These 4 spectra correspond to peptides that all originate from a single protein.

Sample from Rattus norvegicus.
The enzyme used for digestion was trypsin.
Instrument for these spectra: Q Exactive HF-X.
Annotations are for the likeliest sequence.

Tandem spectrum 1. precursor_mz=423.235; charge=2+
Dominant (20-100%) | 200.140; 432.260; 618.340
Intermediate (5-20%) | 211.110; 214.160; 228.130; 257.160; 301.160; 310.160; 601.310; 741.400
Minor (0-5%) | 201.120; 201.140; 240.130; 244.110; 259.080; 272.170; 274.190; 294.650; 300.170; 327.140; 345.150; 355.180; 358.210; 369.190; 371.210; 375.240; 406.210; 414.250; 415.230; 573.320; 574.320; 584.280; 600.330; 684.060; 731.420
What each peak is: 274.190 is y2+, 375.240 is y3+, 432.260 is y4+, 618.340 is y5+, 731.420 is y6+, 228.130 is b2+, 257.160 is y2-NH3+, 358.210 is y3-NH3+, 414.250 is y4-H2O+, 415.230 is y4-NH3+, 600.330 is y5-H2O+, 601.310 is y5-NH3+, 301.160 is y5-NH3++, 211.110 is b2-NH3+, 200.140 is a2+, 244.110 is int WG
Proposed sequence: NLWGTVR
Estimated confidence: 99%

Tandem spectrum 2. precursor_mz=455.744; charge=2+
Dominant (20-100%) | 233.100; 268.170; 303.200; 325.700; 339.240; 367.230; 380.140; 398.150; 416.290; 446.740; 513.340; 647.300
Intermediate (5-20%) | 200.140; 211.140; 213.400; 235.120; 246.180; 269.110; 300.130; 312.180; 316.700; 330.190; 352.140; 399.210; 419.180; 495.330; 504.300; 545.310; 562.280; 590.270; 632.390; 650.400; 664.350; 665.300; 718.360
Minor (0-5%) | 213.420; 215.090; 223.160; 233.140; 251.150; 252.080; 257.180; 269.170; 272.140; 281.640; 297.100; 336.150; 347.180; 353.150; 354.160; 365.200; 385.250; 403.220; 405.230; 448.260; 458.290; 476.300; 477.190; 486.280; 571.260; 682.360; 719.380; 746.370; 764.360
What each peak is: 246.180 is y2+, 303.200 is y3+, 416.290 is y4+, 513.340 is y5+, 650.400 is y6+, 325.700 is y6++, 398.150 is b3+, 665.300 is b6+, 380.140 is b3-H2O+, 477.190 is b4-H2O+, 590.270 is b5-H2O+, 647.300 is b6-H2O+, 746.370 is b7-H2O+, 233.100 is a2+, 446.740 is prec-H2O++, 235.120 is int HP
Proposed sequence: EMHPLGVK
Estimated confidence: 99%

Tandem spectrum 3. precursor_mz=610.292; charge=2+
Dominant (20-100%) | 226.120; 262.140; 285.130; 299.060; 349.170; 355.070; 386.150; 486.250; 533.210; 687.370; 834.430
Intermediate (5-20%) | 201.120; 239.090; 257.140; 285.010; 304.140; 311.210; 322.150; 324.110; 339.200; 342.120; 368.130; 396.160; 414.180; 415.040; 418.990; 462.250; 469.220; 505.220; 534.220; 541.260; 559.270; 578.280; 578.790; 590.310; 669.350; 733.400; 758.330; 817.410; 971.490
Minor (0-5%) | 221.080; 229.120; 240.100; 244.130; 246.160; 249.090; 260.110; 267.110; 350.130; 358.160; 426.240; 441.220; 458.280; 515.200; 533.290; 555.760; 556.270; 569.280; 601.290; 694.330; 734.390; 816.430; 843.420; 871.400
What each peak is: 262.140 is y2+, 349.170 is y3+, 462.250 is y4+, 533.290 is y5+, 590.310 is y6+, 687.370 is y7+, 834.430 is y8+, 971.490 is y9+, 486.250 is y9++, 249.090 is b2+, 386.150 is b3+, 533.210 is b4+, 758.330 is b7+, 871.400 is b8+, 244.130 is y2-H2O+, 669.350 is y7-H2O+, 816.430 is y8-H2O+, 817.410 is y8-NH3+, 322.150 is b3-CH4SO+, 469.220 is b4-CH4SO+, 515.200 is b4-H2O+, 694.330 is b7-CH4SO+, 358.160 is a3+, 505.220 is a4+, 843.420 is a8+, 601.290 is prec-H2O++, 339.200 is int PGAI, 541.260 is int PGAISD
Proposed sequence: M[Oxidation]THFPGAISDK
Estimated confidence: 99%

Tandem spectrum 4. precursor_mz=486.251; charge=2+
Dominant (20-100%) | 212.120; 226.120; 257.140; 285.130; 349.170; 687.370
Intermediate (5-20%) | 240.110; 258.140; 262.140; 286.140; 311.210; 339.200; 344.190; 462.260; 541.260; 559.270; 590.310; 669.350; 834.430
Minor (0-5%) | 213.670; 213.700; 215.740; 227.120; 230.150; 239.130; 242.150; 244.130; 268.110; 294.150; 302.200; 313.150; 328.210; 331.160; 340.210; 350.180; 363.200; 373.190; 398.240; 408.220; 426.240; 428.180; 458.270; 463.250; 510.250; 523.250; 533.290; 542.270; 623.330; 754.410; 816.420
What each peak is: 262.140 is y2+, 349.170 is y3+, 462.260 is y4+, 533.290 is y5+, 590.310 is y6+, 687.370 is y7+, 344.190 is y7++, 834.430 is y8+, 285.130 is b2+, 510.250 is b5+, 623.330 is b6+, 244.130 is y2-H2O+, 331.160 is y3-H2O+, 258.140 is y5-H2O++, 669.350 is y7-H2O+, 816.420 is y8-H2O+, 257.140 is a2+, 226.120 is int PGA, 242.150 is int GAI, 339.200 is int PGAI, 373.190 is int FPGA, 541.260 is int PGAISD
Proposed sequence: HFPGAISDK
Estimated confidence: 99%

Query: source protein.
D-beta-hydroxybutyrate dehydrogenase, mitochondrial (Bdh1, P29147).

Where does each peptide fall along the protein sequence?
NLWGTVR (168-174), EMHPLGVK (225-232), MTHFPGAISDK (329-339), HFPGAISDK (331-339).

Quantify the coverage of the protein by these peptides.
Coverage by residue: 26 of 343 (8%).